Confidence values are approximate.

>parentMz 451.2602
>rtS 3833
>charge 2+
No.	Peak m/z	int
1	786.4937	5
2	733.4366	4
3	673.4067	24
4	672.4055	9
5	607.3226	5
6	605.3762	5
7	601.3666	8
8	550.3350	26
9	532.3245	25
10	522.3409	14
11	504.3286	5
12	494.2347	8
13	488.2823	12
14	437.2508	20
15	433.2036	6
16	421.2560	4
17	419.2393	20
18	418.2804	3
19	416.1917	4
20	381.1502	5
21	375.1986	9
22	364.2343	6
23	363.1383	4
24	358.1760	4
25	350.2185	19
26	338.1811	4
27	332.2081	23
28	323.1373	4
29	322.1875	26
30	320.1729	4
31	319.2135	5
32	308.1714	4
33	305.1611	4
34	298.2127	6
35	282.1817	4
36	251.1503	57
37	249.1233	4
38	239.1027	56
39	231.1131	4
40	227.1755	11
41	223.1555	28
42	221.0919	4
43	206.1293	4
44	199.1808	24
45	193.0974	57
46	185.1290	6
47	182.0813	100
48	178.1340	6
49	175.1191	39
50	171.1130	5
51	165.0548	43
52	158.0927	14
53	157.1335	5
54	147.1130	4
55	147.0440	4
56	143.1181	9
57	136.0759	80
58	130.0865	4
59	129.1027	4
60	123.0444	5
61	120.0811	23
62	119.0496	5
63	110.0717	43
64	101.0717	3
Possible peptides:
  HLVSLIGY: favoured, 80%
  HLVSLLGY: outside chance, 15%
The sequence fits with Ile and with Leu.
Marked peaks, assuming the first: y1 at 182.0813, immonium Y at 136.0759, b2 at 251.1503, y2 at 239.1027, immonium H at 110.0717, a2 at 223.1555, b5 at 550.3350, b5-H2O at 532.3245, int(LI-CO) at 199.1808, b4 at 437.2508, b4-H2O at 419.2393, b3 at 350.2185, a5 at 522.3409, int(LI) at 227.1755, int(IG-CO) at 143.1181, int(IG) at 171.1130, y2-H2O at 221.0919

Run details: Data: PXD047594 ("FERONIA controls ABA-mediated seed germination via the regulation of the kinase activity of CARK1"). Source organism: Arabidopsis thaliana. The study asks how the receptor-like kinase FERONIA controls ABA-mediated seed germination through the cytoplasmic kinase CARK1. The single deposited run is an LC-MS/MS analysis of CARK1 protein pulled down by immunoprecipitation, used to map the residues that FER phosphorylates. Sample conditions: material: immunoprecipitated protein; extract: immunoprecipitation, tryptic digest. The protein sample was treated with trypsin for digestion. Data were collected with HCD fragmentation on Q Exactive HF.